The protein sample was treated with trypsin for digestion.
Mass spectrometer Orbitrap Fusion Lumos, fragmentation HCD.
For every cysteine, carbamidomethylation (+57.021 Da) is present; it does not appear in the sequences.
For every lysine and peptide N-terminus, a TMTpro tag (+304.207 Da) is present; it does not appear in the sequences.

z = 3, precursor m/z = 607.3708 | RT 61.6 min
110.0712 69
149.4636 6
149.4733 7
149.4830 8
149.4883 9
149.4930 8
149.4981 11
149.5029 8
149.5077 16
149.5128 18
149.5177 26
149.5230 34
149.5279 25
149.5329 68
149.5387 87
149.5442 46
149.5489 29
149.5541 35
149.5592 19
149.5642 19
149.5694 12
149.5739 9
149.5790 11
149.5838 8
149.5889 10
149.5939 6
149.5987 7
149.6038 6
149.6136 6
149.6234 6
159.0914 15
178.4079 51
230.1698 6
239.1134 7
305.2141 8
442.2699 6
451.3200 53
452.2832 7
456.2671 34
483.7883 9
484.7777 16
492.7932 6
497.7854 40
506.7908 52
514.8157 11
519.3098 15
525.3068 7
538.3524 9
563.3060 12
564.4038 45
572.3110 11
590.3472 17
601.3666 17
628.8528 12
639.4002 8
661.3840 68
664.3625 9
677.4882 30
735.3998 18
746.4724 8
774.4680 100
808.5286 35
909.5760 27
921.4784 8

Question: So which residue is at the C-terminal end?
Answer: Lysine, K.

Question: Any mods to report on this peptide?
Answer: No, there is none to report.

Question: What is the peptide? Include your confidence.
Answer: VDAALHTMLLK
Probability correct: 99%
Other possibilities: none found

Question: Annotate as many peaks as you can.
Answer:
451.32 y1+
564.40 y2+
677.49 y3+
808.53 y4+
909.58 y5+
519.31 b2+
590.35 b3+
661.38 b4+
774.47 b5+
456.27 b6++
506.79 b7++
572.31 b8++
628.85 b9++
514.82 y6-H2O++
497.79 b7-H2O++
563.31 b8-H2O++
746.47 a5+
601.37 prec-H2O+++
239.11 internal HT
110.07 imm H
305.21 whole tag
Looks chimeric with: FPDAWLM[Oxidation]TSK (3+, m/z 607.34): y2+ 538.35, y3+ 639.40, b3+ 664.36, b4+ 735.40, b5+ 921.48